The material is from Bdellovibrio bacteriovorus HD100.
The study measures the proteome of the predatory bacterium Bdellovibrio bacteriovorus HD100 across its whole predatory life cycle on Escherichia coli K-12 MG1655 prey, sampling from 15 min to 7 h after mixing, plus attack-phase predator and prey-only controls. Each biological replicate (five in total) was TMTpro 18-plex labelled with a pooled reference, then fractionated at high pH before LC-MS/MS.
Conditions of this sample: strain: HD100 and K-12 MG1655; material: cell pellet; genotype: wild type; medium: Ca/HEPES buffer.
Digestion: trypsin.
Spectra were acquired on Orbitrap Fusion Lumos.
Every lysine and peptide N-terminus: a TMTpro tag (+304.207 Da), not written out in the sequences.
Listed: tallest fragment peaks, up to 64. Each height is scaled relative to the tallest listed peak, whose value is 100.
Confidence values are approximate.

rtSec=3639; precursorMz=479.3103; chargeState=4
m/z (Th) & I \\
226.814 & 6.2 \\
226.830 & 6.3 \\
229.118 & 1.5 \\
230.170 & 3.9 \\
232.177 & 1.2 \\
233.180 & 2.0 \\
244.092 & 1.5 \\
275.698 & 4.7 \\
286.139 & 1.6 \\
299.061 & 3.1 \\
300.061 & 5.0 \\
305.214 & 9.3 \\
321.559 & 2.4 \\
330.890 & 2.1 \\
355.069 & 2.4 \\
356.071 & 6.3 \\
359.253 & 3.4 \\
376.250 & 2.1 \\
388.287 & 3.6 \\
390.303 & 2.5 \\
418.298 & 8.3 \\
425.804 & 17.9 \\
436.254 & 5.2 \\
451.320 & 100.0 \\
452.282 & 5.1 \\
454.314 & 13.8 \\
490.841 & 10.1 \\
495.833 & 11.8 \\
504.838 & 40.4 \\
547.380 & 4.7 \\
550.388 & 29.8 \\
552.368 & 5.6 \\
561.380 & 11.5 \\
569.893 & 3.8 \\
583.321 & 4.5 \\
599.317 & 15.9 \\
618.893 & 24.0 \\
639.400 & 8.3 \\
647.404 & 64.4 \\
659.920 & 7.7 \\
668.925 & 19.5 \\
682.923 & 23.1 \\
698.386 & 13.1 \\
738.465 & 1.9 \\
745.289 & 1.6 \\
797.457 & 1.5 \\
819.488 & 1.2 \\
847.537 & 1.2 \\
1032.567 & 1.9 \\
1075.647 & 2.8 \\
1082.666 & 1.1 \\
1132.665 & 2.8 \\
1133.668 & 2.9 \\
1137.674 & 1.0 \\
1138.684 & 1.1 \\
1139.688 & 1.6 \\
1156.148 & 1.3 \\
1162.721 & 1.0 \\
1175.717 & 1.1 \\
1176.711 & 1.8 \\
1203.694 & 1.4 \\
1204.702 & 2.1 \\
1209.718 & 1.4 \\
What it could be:
- IKGTLDGAVK	99%
Chemical formula: C68[13C]21H155N15[15N]6O23
Error: -0.5 ppm
Cleavages seen: 9 of 9
Order taken from the database: none
Annotation: {"y1": 451.32, "b7++": 647.40, "b4++": 504.84, "y2": 550.39, "b6++": 618.89, "b8++": 682.92, "b2++": 425.80, "b3++": 454.31, "b4-H2O++": 495.83, "b5++": 561.38, "tag ion": 305.21, "b1": 418.30, "y2++": 275.70, "a1": 390.30, "internal-LDG": 286.14, "internal-DGA": 244.09, "internal-LD": 229.12}
Probably mixed in: MYVVSTK/3 at m/z 479.29, with y2 552.37, b2 599.32, y3 639.40, b3 698.39, y4 738.47, b4 797.46